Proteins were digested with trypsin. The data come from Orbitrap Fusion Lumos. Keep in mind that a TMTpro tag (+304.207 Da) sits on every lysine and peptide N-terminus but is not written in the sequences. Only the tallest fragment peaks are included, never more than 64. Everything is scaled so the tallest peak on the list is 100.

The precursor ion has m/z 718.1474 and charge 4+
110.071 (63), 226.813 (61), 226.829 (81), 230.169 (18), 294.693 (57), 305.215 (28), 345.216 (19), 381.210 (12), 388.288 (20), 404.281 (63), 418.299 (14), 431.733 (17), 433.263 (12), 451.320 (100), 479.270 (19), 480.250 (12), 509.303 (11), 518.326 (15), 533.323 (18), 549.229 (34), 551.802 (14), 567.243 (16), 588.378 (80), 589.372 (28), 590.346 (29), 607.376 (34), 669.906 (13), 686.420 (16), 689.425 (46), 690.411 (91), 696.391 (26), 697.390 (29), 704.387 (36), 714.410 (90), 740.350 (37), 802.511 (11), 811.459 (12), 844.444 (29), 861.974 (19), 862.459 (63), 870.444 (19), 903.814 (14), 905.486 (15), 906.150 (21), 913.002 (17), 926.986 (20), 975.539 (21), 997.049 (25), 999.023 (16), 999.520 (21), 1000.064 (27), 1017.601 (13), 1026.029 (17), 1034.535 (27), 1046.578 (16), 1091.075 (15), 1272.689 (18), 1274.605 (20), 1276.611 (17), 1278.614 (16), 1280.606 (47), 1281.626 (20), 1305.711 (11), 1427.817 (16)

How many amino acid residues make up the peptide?
23 residues.

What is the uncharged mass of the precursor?
By the relation M = (m/z − 1.00728) × 4, M is 2868.560 Da.

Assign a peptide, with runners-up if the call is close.
  VNADGTLATTGHPEALGSALTHK (99%)

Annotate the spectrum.
mz,ion
451.32,y1
588.38,y2
294.69,y2(2+)
689.43,y3
345.22,y3(2+)
802.51,y4
1017.60,y7
509.30,y7(2+)
1427.82,y11
714.41,y11(2+)
811.46,y13(2+)
861.97,y14(2+)
404.28,b1
518.33,b2
704.39,b4
862.46,b6
975.54,b7
1046.58,b8
870.44,b15(2+)
926.99,b16(2+)
999.02,b18(2+)
1034.54,b19(2+)
1091.08,b20(2+)
844.44,b6-18
1026.03,b19-17(2+)
110.07,imm. H
305.22,intact tag
999.52,b18(2+) iso1

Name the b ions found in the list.
b1, b2, b4, b6, b7, b8, b15, b16, b18, b19 and b20.

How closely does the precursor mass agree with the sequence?
Compared with the calculated m/z (718.1470), the error amounts to +0.5 ppm.

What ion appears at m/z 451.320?
The peak at m/z 451.320 belongs to y1, i.e. the last residue (K), charge 1+.

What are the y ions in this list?
y1, y2, y3, y4, y7, y11, y13 and y14.